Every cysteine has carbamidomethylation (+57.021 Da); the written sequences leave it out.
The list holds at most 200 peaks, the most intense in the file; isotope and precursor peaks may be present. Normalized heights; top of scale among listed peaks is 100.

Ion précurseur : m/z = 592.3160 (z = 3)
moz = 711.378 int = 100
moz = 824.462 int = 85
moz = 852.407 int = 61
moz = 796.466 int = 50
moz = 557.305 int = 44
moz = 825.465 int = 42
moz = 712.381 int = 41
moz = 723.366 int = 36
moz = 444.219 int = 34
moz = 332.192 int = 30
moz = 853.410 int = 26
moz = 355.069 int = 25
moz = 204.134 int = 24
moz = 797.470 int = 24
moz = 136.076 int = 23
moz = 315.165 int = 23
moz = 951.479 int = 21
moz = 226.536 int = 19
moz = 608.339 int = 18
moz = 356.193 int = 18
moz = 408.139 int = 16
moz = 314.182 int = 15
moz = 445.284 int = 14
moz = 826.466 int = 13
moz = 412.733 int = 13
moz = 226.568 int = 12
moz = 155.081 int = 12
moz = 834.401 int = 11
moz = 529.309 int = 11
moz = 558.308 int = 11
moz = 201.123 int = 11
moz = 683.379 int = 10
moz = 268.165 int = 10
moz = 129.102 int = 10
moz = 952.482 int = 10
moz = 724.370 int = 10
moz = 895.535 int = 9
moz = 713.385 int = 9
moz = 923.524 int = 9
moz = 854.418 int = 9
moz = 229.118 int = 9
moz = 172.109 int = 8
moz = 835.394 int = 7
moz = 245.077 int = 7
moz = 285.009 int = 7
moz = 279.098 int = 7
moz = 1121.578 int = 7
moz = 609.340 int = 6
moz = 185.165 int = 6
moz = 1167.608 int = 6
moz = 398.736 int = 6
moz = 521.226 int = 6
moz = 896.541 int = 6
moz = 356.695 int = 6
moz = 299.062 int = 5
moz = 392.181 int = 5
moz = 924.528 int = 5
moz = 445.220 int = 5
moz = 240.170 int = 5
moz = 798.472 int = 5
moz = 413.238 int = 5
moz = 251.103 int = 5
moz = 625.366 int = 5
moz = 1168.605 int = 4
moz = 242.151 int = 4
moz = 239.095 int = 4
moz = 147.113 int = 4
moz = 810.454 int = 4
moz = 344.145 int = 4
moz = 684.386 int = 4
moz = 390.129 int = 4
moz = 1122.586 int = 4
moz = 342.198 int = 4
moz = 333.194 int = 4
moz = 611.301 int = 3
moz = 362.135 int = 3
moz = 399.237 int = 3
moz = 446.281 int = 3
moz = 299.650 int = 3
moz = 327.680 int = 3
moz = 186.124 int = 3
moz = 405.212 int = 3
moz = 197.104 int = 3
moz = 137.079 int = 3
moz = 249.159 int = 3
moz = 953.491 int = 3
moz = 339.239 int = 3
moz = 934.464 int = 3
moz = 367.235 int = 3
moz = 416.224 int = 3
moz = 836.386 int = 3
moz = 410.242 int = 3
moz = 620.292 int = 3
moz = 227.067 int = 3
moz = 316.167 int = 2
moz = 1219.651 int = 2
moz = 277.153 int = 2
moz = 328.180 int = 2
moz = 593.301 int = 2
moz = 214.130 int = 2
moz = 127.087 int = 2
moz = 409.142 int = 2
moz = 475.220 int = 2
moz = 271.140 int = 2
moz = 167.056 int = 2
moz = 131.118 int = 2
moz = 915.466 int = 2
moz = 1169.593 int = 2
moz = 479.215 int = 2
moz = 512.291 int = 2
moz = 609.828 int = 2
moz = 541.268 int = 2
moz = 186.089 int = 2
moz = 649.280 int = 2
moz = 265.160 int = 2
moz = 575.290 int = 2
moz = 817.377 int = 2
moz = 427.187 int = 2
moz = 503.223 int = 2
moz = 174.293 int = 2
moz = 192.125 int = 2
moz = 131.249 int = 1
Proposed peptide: GRTEIPGLVEDYLQGK
Match probability: 99%
Modifications: none
Formula: C78H127N21O26
Calculated mass: 1773.9261 Da
Mass error: +0.0 ppm
Explained intensity: 84%
Bonds covered: 12 of 15
Observed mass: 1773.926 Da
Fragment matches: [(711.378, "b7+"), (824.462, "b8+"), (852.407, "y7+"), (796.466, "a8+"), (557.305, "b5+"), (825.465, "b8+ isotope"), (712.381, "b7+ isotope"), (723.366, "y6+"), (444.219, "b4+"), (332.192, "y3+"), (853.410, "y7+ isotope"), (204.134, "y2+"), (797.470, "a8+ isotope"), (136.076, "imm. Y"), (315.165, "y3-NH3+"), (951.479, "y8+"), (608.339, "y5+"), (356.193, "b7++"), (408.139, "int(EDY)"), (314.182, "y3-H2O+"), (826.466, "b8+ 2nd isotope"), (412.733, "b8++"), (155.081, "int(PG)"), (834.401, "y7-H2O+"), (529.309, "a5+"), (558.308, "b5+ isotope"), (201.123, "int(VE-CO)"), (683.379, "a7+"), (268.165, "int(IPG)"), (129.102, "y1-H2O+"), (952.482, "y8+ isotope"), (724.370, "y6+ isotope"), (895.535, "a9+"), (713.385, "b7+ 2nd isotope"), (923.524, "b9+"), (854.418, "y7+ 2nd isotope"), (229.118, "int(VE)"), (245.077, "int(ED)"), (279.098, "int(DY)"), (1121.578, "y10+"), (609.340, "y5+ isotope"), (1167.608, "b11+"), (521.226, "int(EDYL)"), (896.541, "a9+ isotope"), (356.695, "b7++ isotope"), (392.181, "int(DYL)"), (924.528, "b9+ isotope"), (445.220, "b4+ isotope"), (798.472, "a8+ 2nd isotope"), (413.238, "b8++ isotope"), (251.103, "int(DY-CO)"), (1168.605, "b11+ isotope"), (242.151, "int(LQ)"), (147.113, "y1+"), (344.145, "int(VED)"), (684.386, "a7+ isotope"), (390.129, "int(EDY-H2O)"), (1122.586, "y10+ isotope"), (333.194, "y3+ isotope"), (611.301, "int(PGLVED)"), (327.680, "b6++"), (186.124, "y2-H2O+"), (405.212, "int(YLQ)"), (197.104, "b2-NH3+"), (137.079, "imm. Y isotope"), (249.159, "int(YL-CO)"), (953.491, "y8+ 2nd isotope"), (367.235, "int(PGLV)"), (416.224, "a4+"), (227.067, "int(ED-H2O)"), (316.167, "y3-NH3+ isotope"), (277.153, "int(YL)"), (328.180, "b6++ isotope"), (214.130, "b2+"), (127.087, "int(PG-CO)"), (409.142, "int(EDY) isotope"), (609.828, "y11++"), (186.089, "int(QG)")]

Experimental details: The sample was obtained from Fomitopsis pinicola. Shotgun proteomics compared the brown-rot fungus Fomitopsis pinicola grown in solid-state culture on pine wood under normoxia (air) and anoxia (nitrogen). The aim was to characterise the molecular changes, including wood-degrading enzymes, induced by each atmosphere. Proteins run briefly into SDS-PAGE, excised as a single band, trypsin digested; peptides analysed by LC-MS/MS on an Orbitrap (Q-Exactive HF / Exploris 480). Proteins were digested with trypsin. Tandem mass spectra were obtained on Orbitrap Exploris 480.